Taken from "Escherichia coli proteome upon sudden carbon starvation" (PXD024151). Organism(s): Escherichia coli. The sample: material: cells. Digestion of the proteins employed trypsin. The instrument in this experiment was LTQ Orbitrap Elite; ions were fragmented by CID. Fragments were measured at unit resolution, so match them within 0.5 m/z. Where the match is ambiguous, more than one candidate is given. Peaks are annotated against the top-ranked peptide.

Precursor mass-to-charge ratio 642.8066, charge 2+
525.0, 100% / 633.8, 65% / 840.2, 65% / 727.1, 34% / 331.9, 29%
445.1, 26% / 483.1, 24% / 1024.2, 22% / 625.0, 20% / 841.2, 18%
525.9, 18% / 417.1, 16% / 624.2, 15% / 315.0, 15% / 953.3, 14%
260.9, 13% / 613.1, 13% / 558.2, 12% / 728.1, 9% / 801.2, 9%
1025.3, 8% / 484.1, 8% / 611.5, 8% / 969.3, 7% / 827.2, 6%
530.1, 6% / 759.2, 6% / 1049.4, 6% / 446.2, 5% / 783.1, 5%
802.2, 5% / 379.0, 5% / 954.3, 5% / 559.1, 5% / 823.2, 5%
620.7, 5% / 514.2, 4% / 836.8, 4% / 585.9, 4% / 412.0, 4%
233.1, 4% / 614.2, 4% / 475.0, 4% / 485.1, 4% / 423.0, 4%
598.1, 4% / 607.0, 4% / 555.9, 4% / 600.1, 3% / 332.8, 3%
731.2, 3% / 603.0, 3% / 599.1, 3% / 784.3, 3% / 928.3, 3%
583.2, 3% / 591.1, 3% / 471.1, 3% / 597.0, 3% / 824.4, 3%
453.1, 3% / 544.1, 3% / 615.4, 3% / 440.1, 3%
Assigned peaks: 633.8 -> precursor-H2O++; 840.2 -> y7; 727.1 -> y6; 331.9 -> b3; 445.1 -> b4; 1024.2 -> y9; 841.2 -> y7 isotope; 417.1 -> a4; 953.3 -> y8; 260.9 -> b2; 613.1 -> y5; 558.2 -> b5; 728.1 -> y6 isotope; 1025.3 -> y9 isotope; 530.1 -> a5; 759.2 -> b7; 446.2 -> b4 isotope; 379.0 -> y3; 954.3 -> y8 isotope; 559.1 -> b5 isotope; 823.2 -> y7-NH3; 614.2 -> y5 isotope; 731.2 -> a7
Match: MEAIINSM(ox)TMK
Chance of being right: 80%
Next best: MEAIINSMTM(ox)K (confidence 20%)
The peaks do not settle the modification site.
Species: Escherichia coli
Neutral mass: 1283.599 Da